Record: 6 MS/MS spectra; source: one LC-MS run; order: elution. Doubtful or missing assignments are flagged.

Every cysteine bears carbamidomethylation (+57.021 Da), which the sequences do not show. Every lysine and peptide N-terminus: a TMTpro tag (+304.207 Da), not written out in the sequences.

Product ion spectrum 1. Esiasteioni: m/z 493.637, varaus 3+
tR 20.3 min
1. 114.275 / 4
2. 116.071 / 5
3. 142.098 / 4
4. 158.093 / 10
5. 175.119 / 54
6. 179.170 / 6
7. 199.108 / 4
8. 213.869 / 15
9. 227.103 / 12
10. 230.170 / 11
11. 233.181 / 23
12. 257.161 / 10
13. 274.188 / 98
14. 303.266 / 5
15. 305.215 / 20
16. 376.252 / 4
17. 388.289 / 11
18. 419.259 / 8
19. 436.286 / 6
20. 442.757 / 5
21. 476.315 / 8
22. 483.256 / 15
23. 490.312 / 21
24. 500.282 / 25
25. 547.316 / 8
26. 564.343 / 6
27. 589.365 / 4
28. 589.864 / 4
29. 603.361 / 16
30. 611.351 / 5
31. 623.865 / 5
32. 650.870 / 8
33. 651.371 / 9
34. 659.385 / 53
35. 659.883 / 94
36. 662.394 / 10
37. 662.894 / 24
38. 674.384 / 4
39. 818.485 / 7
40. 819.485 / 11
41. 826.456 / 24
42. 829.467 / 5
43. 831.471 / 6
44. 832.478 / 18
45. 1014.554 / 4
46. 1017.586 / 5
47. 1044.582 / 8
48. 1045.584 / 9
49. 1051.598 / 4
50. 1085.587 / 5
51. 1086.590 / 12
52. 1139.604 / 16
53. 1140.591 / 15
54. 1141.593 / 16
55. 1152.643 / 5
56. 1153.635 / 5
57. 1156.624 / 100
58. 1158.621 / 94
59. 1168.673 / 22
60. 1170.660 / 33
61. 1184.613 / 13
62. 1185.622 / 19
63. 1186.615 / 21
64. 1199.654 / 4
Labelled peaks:
175.119 → y1
274.188 → y2
500.282 → y4
419.259 → b1
547.316 → b2
490.312 → b3++
603.361 → b5++
158.093 → y1-NH3
257.161 → y2-NH3
483.256 → y4-NH3
305.215 → intact tag
Best candidate: NQKPEVR
Conf.: moderate
Also possible: none
Observed mass: 1477.889 Da

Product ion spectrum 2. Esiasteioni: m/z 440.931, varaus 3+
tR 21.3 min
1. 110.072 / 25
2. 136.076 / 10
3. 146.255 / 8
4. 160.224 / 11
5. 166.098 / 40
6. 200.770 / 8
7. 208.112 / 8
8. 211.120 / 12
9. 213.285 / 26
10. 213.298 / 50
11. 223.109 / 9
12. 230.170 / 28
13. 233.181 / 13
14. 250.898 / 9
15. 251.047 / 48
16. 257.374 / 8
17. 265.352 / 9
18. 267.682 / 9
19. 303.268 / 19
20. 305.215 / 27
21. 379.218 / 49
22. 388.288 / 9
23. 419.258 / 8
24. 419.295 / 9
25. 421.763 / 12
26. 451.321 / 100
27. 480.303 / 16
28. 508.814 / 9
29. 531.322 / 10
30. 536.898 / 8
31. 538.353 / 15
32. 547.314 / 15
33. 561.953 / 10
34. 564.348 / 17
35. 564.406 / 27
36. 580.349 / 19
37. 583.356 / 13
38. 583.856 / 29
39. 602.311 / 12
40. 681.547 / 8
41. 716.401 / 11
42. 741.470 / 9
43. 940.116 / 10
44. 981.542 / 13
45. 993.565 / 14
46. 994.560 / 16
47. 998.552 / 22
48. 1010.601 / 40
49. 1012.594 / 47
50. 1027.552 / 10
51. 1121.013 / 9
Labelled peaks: no assignments
Best candidate: no confident match
Observed mass: 1319.771 Da

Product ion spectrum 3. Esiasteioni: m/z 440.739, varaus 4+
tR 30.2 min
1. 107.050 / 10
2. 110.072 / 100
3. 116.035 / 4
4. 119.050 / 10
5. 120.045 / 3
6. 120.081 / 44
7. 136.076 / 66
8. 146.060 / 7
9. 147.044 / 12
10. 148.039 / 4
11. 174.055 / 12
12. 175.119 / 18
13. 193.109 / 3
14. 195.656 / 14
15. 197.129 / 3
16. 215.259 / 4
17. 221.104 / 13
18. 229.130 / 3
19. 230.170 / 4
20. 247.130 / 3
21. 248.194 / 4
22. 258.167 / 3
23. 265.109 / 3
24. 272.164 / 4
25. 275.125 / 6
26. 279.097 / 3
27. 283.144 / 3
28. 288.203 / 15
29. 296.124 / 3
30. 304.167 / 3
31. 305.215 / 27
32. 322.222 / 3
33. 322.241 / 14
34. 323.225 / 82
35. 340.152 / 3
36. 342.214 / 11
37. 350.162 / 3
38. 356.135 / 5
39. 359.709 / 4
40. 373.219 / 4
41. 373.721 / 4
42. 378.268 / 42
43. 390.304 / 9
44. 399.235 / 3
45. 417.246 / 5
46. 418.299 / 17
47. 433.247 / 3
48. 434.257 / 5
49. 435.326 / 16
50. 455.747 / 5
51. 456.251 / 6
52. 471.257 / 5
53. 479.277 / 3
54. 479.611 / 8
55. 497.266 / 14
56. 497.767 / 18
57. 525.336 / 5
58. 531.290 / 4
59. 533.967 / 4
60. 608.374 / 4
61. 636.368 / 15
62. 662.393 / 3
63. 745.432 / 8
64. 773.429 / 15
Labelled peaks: no assignments
Best candidate: unknown
Observed mass: 1758.927 Da

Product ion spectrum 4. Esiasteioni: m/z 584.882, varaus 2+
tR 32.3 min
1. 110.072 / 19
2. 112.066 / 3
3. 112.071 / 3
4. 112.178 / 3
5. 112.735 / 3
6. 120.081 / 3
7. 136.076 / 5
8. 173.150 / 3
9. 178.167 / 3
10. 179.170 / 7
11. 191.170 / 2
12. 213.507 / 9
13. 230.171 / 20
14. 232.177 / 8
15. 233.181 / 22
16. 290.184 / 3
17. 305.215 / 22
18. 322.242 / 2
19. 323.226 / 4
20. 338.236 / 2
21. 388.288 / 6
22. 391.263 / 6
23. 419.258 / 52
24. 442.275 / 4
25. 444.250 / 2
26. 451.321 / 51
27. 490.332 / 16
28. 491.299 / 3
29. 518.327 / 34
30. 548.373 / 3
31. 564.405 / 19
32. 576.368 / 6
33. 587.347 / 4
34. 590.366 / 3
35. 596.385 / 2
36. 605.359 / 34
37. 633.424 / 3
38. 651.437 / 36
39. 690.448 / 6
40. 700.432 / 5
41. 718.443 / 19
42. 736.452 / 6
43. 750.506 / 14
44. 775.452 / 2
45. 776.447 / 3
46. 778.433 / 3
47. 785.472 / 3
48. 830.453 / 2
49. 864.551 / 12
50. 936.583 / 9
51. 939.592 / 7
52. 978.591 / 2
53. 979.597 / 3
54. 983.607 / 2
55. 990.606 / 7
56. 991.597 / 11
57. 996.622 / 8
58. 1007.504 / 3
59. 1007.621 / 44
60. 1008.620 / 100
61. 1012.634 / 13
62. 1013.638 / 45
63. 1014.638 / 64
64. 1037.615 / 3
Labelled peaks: no assignments
Best candidate: none found
Observed mass: 1167.749 Da

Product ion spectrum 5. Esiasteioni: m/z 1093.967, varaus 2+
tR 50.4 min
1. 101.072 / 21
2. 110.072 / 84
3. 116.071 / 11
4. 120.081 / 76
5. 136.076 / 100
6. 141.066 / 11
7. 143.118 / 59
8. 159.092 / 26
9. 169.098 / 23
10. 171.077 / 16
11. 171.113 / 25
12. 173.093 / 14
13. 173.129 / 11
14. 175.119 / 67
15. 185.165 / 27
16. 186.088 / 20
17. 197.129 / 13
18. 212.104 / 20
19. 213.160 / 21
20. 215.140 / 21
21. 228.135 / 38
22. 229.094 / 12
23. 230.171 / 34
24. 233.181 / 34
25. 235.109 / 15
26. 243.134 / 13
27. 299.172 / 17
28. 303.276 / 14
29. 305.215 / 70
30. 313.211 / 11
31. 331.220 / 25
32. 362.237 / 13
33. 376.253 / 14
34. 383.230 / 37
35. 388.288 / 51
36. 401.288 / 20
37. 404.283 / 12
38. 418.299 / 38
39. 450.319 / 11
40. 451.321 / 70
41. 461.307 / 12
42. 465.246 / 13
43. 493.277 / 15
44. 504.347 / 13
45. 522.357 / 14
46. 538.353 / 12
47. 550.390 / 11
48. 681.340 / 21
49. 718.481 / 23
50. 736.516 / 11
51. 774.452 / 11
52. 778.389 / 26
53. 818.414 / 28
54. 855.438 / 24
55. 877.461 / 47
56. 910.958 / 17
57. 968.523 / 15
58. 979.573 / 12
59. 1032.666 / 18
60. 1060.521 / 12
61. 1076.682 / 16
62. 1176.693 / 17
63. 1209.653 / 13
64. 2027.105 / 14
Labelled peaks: no assignments
Best candidate: no peptide assigned
Observed mass: 2185.919 Da

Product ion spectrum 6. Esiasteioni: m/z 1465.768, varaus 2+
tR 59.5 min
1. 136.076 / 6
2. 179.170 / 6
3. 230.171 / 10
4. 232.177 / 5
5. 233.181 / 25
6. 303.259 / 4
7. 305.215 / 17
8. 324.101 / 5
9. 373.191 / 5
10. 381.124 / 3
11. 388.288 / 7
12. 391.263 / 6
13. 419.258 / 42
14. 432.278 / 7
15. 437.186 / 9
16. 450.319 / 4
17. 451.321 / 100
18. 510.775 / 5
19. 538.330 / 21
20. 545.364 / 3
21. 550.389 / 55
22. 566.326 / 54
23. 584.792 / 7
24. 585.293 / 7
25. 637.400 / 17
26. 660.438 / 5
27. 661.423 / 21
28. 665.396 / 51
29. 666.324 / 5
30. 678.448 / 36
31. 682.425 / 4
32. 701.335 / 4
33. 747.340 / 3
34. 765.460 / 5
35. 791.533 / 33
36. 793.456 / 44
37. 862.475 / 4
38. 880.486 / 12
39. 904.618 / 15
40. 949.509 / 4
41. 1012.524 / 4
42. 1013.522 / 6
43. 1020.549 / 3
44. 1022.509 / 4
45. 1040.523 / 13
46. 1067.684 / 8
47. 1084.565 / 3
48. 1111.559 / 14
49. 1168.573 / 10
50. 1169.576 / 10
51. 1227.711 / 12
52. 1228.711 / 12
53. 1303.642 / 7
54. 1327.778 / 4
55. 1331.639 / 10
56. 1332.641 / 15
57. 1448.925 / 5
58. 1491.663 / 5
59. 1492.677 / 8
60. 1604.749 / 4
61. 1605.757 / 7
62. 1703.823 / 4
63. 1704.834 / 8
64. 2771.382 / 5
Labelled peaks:
451.321 → y1
550.389 → y2
678.448 → y3
791.533 → y4
904.618 → y5
1067.684 → y6
1227.711 → y7
419.258 → b1
566.326 → b2
665.396 → b3
793.456 → b4
880.486 → b5
1040.523 → b6
1111.559 → b7
1168.573 → b8
1331.639 → b9
1491.663 → b10
1604.749 → b11
1703.823 → b12
660.438 → y3-H2O
661.423 → y3-NH3
862.475 → b5-H2O
1022.509 → b6-H2O
391.263 → a1
538.330 → a2
637.400 → a3
765.460 → a4
1012.524 → a6
1303.642 → a9
324.101 → int. YC
373.191 → int. CLV
381.124 → int. GYC
437.186 → int. YCL
136.076 → Imm-Y
305.215 → intact tag
1169.576 → b8 13C
1228.711 → y7 13C
1332.641 → b9 13C
1605.757 → b11 13C
Best candidate: NFVQSCAGYCLVCYLLQVK
Conf.: very strong
Also possible: none
Molecular formula: C119[13C]14H210N28[15N]4O35S3
Observed mass: 2929.521 Da

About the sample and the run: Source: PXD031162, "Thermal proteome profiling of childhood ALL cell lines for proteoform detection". Species sampled: Homo sapiens. Conditions of this sample: material: cells; health: childhood B cell precursor acute lymphoblastic leukemia; extract: soluble protein after heat treatment; fraction: 56. The digest was prepared with trypsin. MS2 spectra: HCD, acquired on Q Exactive HF.